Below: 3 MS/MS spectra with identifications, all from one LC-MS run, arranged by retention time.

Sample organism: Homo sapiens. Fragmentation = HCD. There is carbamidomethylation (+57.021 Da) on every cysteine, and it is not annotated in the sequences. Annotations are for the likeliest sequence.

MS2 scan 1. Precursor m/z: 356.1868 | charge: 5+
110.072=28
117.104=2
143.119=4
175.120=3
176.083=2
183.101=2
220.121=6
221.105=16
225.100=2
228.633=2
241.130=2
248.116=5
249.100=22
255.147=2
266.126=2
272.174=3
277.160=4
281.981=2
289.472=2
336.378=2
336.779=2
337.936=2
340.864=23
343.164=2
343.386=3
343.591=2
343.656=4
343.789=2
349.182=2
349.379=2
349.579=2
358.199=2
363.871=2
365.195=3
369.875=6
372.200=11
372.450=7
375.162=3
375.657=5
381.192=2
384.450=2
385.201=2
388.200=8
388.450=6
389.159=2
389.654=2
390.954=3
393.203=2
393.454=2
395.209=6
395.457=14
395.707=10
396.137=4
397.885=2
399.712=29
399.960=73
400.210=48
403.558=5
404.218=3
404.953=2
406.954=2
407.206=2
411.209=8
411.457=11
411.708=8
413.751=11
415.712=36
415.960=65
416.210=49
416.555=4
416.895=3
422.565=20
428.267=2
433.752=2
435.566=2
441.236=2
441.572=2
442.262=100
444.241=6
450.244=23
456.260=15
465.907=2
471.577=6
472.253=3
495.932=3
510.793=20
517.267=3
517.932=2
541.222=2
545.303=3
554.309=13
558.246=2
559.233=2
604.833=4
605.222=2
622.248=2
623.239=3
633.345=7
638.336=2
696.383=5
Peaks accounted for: y1 +R (175.120) | y2 +P (272.174) | y4 +PS (456.260) | y4++ (228.633) | y7++ +ITR (413.751) | y8++ +G (442.262) | y9++ +H (510.793) | y9+++ (340.864) | y10++ +S (554.309) | y10+++ (369.875) | y11++ +T (604.833) | y11+++ (403.558) | y12++ +G (633.345) | y12+++ (422.565) | y13+++ +M[+15.9949] (471.577) | y14+++ +H (517.267) | b3 +VQH (365.195) | b3++ (183.101) | y2-NH3 (255.147) | y4-NH3++ (220.121) | y6-NH3 (696.383) | y8-NH3++ (433.752) | y10-H2O++ (545.303) | p-CH4SO^5 (343.386) | internal SHGI (395.209) | internal GITR (428.267) | immonium H (110.072) | p-CH4SO^5 13C (343.591) | p-CH4SO^5 13C2 (343.789)
Shortlist:
#1 VQHM[+15.9949]GTSHGITRPSPR	0.99

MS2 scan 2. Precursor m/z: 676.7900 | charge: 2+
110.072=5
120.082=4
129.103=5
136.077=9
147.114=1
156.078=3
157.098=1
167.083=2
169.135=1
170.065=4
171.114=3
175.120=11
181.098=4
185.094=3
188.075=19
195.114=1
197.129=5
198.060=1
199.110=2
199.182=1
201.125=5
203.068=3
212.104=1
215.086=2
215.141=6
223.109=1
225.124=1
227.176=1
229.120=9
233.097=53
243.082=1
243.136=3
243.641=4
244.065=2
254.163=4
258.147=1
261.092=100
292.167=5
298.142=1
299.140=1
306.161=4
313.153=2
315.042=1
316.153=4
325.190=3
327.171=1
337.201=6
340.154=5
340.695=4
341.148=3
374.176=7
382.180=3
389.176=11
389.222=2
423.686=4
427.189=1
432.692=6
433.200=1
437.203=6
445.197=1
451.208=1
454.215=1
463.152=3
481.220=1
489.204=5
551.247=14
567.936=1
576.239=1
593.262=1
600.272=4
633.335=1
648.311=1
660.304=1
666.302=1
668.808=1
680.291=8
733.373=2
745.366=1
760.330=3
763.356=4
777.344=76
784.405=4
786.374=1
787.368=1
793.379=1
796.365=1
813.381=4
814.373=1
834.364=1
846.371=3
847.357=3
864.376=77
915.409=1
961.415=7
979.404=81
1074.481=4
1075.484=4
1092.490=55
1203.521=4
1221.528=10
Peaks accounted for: y1 +R (175.120) | y2 +M (306.161) | y3 +M (437.203) | y4 +N (551.247) | y5 +E (680.291) | y6 +P (777.344) | y6++ (389.176) | y7 +S (864.376) | y7++ (432.692) | y8 +D (979.404) | y9 +I (1092.490) | y10 +E (1221.528) | b2 +ME (261.092) | b3 +I (374.176) | b4 +D (489.204) | b5 +S (576.239) | y7-H2O (846.371) | y7-NH3 (847.357) | y7-H2O++ (423.686) | y9-H2O (1074.481) | y10-H2O (1203.521) | b2-H2O (243.082) | a2 (233.097) | internal SP-CO (157.098) | internal SP-H2O (167.083) | internal SP (185.094) | internal ID-CO (201.125) | internal DS (203.068) | internal EI-CO (215.141) | internal EI-H2O (225.124) | internal ID (229.120) | internal EI (243.136) | internal IDS-H2O (298.142) | internal IDS (316.153) | internal PEN (341.148) | internal EIDS (445.197) | y9-H2O 13C (1075.484)
Shortlist:
#1 MEIDSPENMMR	0.99

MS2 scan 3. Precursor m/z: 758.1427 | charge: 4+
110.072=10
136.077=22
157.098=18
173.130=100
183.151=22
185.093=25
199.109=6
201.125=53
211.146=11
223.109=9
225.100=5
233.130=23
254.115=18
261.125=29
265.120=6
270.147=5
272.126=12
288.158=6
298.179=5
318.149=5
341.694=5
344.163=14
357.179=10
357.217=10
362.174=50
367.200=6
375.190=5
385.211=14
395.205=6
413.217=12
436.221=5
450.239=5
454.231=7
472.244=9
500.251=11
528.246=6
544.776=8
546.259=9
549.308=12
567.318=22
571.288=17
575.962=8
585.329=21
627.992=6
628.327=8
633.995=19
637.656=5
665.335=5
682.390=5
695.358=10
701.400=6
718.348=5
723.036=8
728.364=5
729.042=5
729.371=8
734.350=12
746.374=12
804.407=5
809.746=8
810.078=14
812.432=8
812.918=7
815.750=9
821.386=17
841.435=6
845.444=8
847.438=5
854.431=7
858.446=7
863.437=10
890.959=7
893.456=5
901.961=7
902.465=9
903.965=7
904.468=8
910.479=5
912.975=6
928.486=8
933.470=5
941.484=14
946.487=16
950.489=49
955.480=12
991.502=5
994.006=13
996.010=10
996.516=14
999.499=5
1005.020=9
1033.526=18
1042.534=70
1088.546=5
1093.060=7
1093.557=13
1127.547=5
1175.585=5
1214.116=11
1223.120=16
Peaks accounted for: y4 (413.217) | y5 +S (500.251) | y6 +A (571.288) | y7 +Y (734.350) | y8 +S (821.386) | y11 +PGL (1088.546) | y11++ (544.776) | y12 +S (1175.585) | y17++ (858.446) | y18++ +S (901.961) | y19++ +P (950.489) | y19+++ (633.995) | y20++ +S (994.006) | y21++ +P (1042.534) | y21+++ (695.358) | y22++ +T (1093.060) | y22+++ (729.042) | y24++ +PY (1223.120) | y24+++ (815.750) | b2 +TV (201.125) | b3 +S (288.158) | b4 +S (375.190) | b5 +P (472.244) | b6 +I (585.329) | b8 +PY (845.444) | b9 +T (946.487) | y2-H2O (157.098) | y4-H2O (395.205) | y18-NH3++ (893.456) | y19-H2O++ (941.484) | y21-H2O++ (1033.526) | y24-H2O++ (1214.116) | b3-H2O (270.147) | b4-H2O (357.179) | b5-H2O (454.231) | b6-H2O (567.318) | b9-H2O (928.486) | a2 (173.130) | internal PI-CO (183.151) | internal SP (185.093) | internal TP (199.109) | internal PI (211.146) | internal SH (225.100) | internal PY-CO (233.130) | internal SSP-H2O (254.115) | internal PY (261.125) | internal YT (265.120) | internal SSP (272.126) | internal SPI (298.179) | internal PYT-H2O (344.163) | internal PYT (362.174) | internal SSPI (385.211) | internal PYTPS (546.259) | immonium H (110.072) | immonium Y (136.077) | y22+++ 13C (729.371) | y18++ 13C (902.465) | y22++ 13C (1093.557)
Shortlist:
#1 TVSSPIPYTPSPSSSRPISPGLSYASHTVG	0.99